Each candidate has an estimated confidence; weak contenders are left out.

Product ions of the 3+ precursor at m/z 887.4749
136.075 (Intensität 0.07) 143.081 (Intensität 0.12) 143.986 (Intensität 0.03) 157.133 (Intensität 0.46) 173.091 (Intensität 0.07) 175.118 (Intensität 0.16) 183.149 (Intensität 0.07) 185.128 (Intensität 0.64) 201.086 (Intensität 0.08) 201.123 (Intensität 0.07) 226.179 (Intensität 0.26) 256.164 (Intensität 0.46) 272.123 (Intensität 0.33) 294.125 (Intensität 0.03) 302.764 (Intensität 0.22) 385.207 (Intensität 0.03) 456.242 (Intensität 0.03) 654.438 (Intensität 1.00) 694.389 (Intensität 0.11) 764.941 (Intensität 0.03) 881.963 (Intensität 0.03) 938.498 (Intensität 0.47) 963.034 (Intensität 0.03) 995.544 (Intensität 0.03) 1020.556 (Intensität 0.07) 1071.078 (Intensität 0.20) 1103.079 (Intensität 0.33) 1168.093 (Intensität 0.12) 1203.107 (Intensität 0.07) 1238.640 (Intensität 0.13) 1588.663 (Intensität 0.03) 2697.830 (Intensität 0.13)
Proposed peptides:
1) ALAAETDILLM(ox)DEAFSALDPLIRR (confidence 90%)
PTMs: oxidation on M11
Calculated monoisotopic mass: 2659.3891 Da
Intensity explained: 80%
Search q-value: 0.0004
Neutral mass: 2659.403 Da
Stretches of unproven order: A1-L2, A4-E5, T6-I8, L10-D12, E13-D19, P20-R23
Peak assignments: y(5) 654.438, b(2) 185.128, y(16)++ 938.498, b(3) 256.164, a(2) 157.133, y(19)++ 1103.079, internal AAE 272.123, y(19)-CH4SO++ 1071.078, y(1) 175.118, y(22)++ 1238.640, internal AA 143.081, y(12)++ 694.389, internal AE 201.086, y(21)++ 1203.107, internal AE-CO 173.091, b(5) 456.242, y(15)++ 881.963, internal LAAE 385.207

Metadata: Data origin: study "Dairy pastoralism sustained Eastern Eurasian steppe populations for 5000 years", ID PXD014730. Proteins were digested with trypsin. The spectra were recorded on Q Exactive.